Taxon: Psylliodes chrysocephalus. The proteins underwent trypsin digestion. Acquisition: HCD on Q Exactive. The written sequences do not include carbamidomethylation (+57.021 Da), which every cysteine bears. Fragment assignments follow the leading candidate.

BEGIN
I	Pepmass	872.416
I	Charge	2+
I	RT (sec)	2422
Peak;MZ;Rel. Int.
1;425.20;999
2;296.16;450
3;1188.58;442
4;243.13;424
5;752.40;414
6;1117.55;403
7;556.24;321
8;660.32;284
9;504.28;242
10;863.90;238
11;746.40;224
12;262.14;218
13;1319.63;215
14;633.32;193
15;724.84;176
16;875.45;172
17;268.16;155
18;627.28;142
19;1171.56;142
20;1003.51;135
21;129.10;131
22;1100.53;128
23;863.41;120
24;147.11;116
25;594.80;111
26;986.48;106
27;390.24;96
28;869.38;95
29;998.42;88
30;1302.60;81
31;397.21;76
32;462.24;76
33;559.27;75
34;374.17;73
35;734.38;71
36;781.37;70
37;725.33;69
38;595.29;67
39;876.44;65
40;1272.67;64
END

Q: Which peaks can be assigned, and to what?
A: y1 +K (147.11), y2 +D (262.14), y3 +K (390.24), y4 +N (504.28), y5 +E (633.32), y6 +L (746.40), y7 +E (875.45), y8 +Q (1003.51), y9 +N (1117.55), y9^2 (559.27), y10 +A (1188.58), y10^2 (594.80), y11 +M (1319.63), y11^2 (660.32), y12^2 +E (724.84), b3 +(pyro)-QAL (296.16), b4 +E (425.20), b5 +M (556.24), b6 +A (627.28), b8 +NQ (869.38), b9 +E (998.42), y1-18 (129.10), y8-17 (986.48), y9-17 (1100.53), y10-17 (1171.56), y11-17 (1302.60), a3 (268.16), a4 (397.21), p-18^2 (863.41), p-17^2 (863.90), int LE (243.13)

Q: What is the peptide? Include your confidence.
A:
1. (pyro)-QALEMANQELENKDK (prob. 99%)

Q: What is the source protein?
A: Tropomyosin (PSYICH_LOCUS13360, A0A9P0GJV2), residues 62 to 76.

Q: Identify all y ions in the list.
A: y1, y2, y3, y4, y5, y6, y7, y8, y9, y10, y11 and y12.

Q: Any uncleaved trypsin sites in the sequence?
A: The sequence shows 1: after K13.